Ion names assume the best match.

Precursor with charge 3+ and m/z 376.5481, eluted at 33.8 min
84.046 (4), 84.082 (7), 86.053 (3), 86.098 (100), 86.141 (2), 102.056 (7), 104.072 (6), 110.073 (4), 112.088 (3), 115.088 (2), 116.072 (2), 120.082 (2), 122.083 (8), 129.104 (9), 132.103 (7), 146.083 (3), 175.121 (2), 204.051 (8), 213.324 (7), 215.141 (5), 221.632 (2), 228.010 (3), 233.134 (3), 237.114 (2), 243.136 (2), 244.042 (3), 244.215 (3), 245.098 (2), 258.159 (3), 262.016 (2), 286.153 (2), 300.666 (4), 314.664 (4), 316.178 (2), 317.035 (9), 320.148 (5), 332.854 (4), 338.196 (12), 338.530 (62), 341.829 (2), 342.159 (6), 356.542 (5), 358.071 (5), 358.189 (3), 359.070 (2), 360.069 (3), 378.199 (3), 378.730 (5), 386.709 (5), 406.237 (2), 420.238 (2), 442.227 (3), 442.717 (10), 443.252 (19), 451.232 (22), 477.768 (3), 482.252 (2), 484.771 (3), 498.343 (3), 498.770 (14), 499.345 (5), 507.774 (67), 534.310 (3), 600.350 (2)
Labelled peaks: 132.103 is y1 +L | 600.350 is y5 | 378.730 is y6^2 +R | 443.252 is y7^2 +E | 507.774 is y8^2 +E | 243.136 is b2 +IE | 498.770 is b8^2 | 215.141 is a2 | 258.159 is internal RT | 286.153 is internal ER | 84.046 is immonium E-18 | 86.098 is immonium L/I | 102.056 is immonium E | 112.088 is immonium R-17
Candidates:
  IEERTRPNL (confidence 0.99)
PTMs: none
Calculated monoisotopic mass: 1126.6095 Da
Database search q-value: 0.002
Protein match: NEDD8-activating enzyme E1 catalytic subunit (UBA3, Q8TBC4)
Residues: 421-429
Organism: Homo sapiens
Precursor neutral mass: 1126.622 Da
Residues whose order the peaks leave open: T5-N8

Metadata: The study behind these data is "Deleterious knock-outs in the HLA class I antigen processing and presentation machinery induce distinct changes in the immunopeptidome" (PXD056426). The sample was obtained from Homo sapiens. Data were acquired on peptides that had not been treated with a protease. These are HCD spectra acquired on Q Exactive HF.